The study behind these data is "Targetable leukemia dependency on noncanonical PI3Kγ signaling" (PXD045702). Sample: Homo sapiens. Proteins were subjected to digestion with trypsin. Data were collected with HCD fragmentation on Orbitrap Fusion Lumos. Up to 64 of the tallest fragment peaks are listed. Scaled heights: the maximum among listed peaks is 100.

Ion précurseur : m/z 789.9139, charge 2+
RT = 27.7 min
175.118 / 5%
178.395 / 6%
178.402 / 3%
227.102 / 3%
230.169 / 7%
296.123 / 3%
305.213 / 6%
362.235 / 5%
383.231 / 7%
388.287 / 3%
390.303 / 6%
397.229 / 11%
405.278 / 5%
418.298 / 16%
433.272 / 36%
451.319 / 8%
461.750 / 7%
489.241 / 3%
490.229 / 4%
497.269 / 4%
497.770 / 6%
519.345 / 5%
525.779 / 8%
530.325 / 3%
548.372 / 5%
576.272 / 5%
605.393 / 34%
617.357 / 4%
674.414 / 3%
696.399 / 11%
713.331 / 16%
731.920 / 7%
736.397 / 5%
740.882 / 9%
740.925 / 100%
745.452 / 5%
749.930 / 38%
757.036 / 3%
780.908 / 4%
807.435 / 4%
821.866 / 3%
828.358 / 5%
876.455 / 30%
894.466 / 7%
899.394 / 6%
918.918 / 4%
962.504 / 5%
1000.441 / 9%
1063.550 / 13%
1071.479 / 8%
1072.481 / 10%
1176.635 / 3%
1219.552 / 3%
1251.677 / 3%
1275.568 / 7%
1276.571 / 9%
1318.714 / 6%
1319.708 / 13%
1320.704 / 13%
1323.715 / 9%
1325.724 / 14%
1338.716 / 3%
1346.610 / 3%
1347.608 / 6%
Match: (tmtpro)-ITGC(cam)AS(ph)PGK(tmtpro) (prob. 99%)
Error: -0.1 ppm
Cleavages seen: 7 of 8
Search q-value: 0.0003
From protein: T-complex protein 1 subunit delta (CCT4, P50991)
Species: Homo sapiens
Residues whose order the peaks leave open: G3-C4
Matched peaks: 305.213 cleaved tag | 390.303 a1 | 418.298 b1 | 451.319 y1 | 519.345 b2 | 548.372 a3 | 605.393 y3 | 674.414 y4-98 | 736.397 b4 | 740.925 p-98^2+ | 745.452 y5-98 | 780.908 p-18^2+ | 807.435 b5 | 876.455 b6-98 | 962.504 y7-98 | 1063.550 y8-98 | 1071.479 b7 | 1072.481 b7 M+1